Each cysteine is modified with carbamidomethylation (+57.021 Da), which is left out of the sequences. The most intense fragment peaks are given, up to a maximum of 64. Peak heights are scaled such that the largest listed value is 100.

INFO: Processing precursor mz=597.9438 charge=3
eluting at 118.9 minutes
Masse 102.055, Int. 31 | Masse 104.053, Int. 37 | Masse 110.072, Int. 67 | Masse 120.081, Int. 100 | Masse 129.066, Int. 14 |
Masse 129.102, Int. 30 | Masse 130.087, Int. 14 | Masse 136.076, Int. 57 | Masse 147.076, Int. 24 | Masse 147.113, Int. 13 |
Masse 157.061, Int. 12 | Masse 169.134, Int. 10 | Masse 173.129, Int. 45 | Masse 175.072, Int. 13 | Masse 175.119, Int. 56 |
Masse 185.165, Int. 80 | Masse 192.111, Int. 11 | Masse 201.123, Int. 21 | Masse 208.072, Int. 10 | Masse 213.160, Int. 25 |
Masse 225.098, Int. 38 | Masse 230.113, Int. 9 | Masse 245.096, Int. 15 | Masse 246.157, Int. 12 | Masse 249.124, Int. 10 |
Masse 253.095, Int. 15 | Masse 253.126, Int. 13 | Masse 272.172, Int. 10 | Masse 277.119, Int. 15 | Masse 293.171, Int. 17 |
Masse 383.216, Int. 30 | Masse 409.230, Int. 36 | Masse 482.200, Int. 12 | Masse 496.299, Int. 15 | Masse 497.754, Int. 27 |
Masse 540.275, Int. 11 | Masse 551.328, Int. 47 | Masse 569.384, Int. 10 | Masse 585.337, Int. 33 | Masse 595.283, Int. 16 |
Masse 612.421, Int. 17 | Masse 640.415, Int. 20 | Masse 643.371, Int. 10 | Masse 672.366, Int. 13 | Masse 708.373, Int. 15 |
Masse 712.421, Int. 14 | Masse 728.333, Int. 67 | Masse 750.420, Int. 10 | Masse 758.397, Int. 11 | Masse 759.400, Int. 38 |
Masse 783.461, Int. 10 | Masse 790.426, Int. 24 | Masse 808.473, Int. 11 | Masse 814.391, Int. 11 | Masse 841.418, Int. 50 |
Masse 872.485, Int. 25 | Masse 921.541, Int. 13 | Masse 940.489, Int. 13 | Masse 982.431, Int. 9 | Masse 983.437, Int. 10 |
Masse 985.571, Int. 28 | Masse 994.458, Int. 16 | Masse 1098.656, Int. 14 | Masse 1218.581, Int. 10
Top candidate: SSENGVDYVIMGMPHR
Probability correct: 0.99
Alternative assignments: none close
Mods: none; Molecular formula: C75H118N22O25S2; Mass error: +0.9 ppm; Explained intensity: 32%; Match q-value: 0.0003; Protein's organism: Homo sapiens; Measured neutral mass: 1790.810 Da; Order not fixed by the main ion series: E3-V6, D7-Y8, M11-G12, P14-H15
What each peak is: 102.055 (E immonium), 104.053 (M immonium), 110.072 (H immonium), 136.076 (Y immonium), 147.076 (a2+), 157.061 (b2-H2O+), 175.072 (b2+), 175.119 (y1+), 409.230 (y3+), 540.275 (y4+), 728.333 (y6+), 841.418 (y7+), 940.489 (y8+), 1218.581 (y10+)

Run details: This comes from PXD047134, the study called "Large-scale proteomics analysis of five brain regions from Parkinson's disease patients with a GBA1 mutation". Sample species: Homo sapiens. Recorded for this sample: material: brain tissue; clinical group: idiopathic Parkinson's disease. Digested with trypsin. The instrument was Q Exactive HF, and the fragmentation method was HCD.